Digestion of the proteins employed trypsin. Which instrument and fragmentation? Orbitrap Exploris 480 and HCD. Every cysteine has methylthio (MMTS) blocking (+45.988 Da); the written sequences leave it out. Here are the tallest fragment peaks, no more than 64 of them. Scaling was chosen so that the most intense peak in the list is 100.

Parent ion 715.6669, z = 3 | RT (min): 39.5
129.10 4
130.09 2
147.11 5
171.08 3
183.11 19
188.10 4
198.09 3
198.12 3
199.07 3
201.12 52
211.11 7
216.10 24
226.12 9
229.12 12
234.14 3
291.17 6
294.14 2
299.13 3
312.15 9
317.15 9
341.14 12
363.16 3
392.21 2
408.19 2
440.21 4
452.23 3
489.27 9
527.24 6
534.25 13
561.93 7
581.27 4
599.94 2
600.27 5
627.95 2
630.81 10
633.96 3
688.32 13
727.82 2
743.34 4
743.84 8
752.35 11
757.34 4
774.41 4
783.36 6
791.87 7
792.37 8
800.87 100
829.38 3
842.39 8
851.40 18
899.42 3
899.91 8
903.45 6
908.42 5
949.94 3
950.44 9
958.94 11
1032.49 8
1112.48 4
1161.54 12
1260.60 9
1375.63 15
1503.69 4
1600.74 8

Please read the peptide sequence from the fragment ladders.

Precursor neutral mass is 2143.979 Da (m/z 715.6669, charge state 3+).

Reading the y ions from the C-terminus, with water plus a proton (19.018) as the start:
y1 147.11: +128.09 = K
y2 234.14: +87.03 = S
y3 291.17: +57.03 = G
y4 392.21: +101.04 = T
y5 489.27: +97.06 = P
y7 774.41: +285.14 = possibly E + R, or V + W (order not shown)
y8 903.45: +129.04 = E
y9 1032.49: +129.04 = E
y10 1161.54: +129.05 = E
y11 1260.60: +99.06 = V
y12 1375.63: +115.03 = D
y13 1503.69: +128.06 = Q
y14 1600.74: +97.05 = P
Delta mass, final y ion to intact peptide (MH+): 544.25 = an unread stretch

Putting the steps together: [gap 544.25]PQDVEEE[gap 285.14]PTGSK. This is not a full sequence.

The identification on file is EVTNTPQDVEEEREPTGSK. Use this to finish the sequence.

- EVTNT: calculated 544.249, observed 544.25
- RE: calculated 285.144, observed 285.14
The peptide's calculated mass is 2143.987 Da.

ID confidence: 0.99
Labelled peaks:
y14 2+ 800.87
a2 201.12
int TN 216.10
y15 2+ 851.40
y12 1375.63
y12 2+ 688.32
y10 1161.54
int PQD 341.14
b2 229.12
y17 2+ 958.94
y13 2+ 752.35
y11 2+ 630.81
int PQ 226.12
int TNT 317.15
y11 1260.60
y5 489.27
y17-NH3 2+ 950.44
b3-H2O 312.15
y16-NH3 2+ 899.91
y14-NH3 2+ 792.37
y9 1032.49
y15-H2O 2+ 842.39
y13-NH3 2+ 743.84
y14 1600.74
b2-H2O 211.11
y14-H2O 2+ 791.87
y8 903.45
b5-H2O 527.24
y3 291.17
y16 2+ 908.42
y1 147.11
y13 1503.69
int PQDV 440.21
y1-H2O 129.10
y7 774.41
int TN-CO 188.10
y13-H2O 2+ 743.34
y10 2+ 581.27
y2 234.14
int TN-H2O 198.09
y17-H2O 2+ 949.94
y16-H2O 2+ 899.42
int PQ-CO 198.12
int TNT-H2O 299.13
y8 2+ 452.23
y1-NH3 130.09
y4 392.21